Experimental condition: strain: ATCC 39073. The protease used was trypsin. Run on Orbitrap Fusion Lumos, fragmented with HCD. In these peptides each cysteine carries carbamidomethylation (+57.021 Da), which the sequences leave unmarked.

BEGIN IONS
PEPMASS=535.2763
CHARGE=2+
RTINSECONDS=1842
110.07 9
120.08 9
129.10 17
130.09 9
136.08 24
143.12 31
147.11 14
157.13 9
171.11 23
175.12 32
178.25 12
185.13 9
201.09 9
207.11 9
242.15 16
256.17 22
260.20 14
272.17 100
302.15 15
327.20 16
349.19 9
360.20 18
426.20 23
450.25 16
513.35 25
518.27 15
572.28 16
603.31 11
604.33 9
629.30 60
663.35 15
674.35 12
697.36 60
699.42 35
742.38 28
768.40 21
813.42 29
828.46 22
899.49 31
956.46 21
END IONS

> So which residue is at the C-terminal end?
R, that is, arginine.

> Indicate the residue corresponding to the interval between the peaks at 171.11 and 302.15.
Spacing 131.04 -> methionine (M), residue mass 131.04.

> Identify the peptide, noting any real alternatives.
IGMAPVNDPR, probability 0.99

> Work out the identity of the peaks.
272.17 (y2); 697.36 (y6); 175.12 (y1); 143.12 (a2); 426.20 (internal-PVND); 171.11 (b2); 956.46 (y9); 768.40 (y7); 302.15 (b3); 349.19 (y6^2+)

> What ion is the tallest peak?
It is y2 at m/z 272.17: the last 2 residues (PR), charge 1+.

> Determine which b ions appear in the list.
b2 and b3.

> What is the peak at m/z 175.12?
The peak at m/z 175.12 is assigned to y1, which represents the last residue (R), charge 1+.